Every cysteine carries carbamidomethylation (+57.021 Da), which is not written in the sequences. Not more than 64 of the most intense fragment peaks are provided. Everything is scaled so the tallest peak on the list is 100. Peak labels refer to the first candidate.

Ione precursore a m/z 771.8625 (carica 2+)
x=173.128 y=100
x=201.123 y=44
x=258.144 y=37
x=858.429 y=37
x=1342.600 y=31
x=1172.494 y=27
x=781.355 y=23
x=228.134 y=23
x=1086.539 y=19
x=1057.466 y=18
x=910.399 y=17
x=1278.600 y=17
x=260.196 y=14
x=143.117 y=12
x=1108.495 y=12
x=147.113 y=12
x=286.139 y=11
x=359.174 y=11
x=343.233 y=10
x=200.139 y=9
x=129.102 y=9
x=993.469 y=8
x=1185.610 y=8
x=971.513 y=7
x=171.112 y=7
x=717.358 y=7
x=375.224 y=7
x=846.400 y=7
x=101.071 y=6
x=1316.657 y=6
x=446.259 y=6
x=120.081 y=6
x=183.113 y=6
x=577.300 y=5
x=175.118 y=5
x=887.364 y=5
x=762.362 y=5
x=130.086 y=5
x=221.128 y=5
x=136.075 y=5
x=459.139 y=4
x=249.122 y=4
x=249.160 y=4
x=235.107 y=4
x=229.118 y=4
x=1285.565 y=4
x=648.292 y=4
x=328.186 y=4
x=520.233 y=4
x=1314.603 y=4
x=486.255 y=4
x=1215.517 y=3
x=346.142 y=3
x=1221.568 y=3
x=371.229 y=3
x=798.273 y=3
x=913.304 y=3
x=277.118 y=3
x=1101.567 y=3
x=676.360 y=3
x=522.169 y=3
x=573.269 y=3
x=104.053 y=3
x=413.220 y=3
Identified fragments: immonium M = 104.053 | immonium F = 120.081 | y1-H2O = 129.102 | y1-NH3 = 130.086 | int(GL-CO) = 143.117 | y1 = 147.113 | int(GL) = 171.112 | a2 = 173.128 | b2-H2O = 183.113 | b2 = 201.123 | int(LD) = 229.118 | int(FE-CO) = 249.122 | b3 = 258.144 | y2 = 260.196 | int(FE) = 277.118 | int(GLD) = 286.139 | a4 = 343.233 | b4 = 371.229 | y3 = 375.224 | y4 = 446.259 | b5 = 486.255 | y9-H2O^2 = 520.233 | y5 = 577.300 | y7-CH4SO = 717.358 | b7 = 762.362 | y7 = 781.355 | y8-CH4SO = 846.400 | y8 = 910.399 | y9-CH4SO = 993.469 | y9 = 1057.466 | y10-CH4SO = 1108.495 | y10 = 1172.494 | y12-CH4SO = 1278.600 | y12 = 1342.600
Likeliest peptide: TVGLDFEGM(+15.99)MADIK
Confidence in the match: highly likely
Other possibilities: n/a
Precursor error: -0.1 ppm
Share of listed intensity explained: 70%
Bonds covered: 11 of 13
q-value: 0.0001
Neutral mass: 1541.710 Da
Further peaks fit a co-eluting peptide: INMVDLPLGATEDR (2+), giving y1 = 175.118 | b2 = 228.134 | b3 = 359.174 | b5 = 573.269 | y6 = 648.292 | y8 = 858.429 | y9 = 971.513 | y10 = 1086.539 | y11 = 1185.610 | y12 = 1316.657

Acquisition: The sample originates from Marchantia polymorpha. Sample conditions: run type: fraction series; material: thallus with rhizoids; pooled conditions: Tak-1, Tak-2, Mpfer-1, Mpmri-1; extract: strong cation exchange fractionation; fraction: SCX fraction 6. Digestion: trypsin. Recorded with HCD fragmentation (instrument: Q Exactive Plus).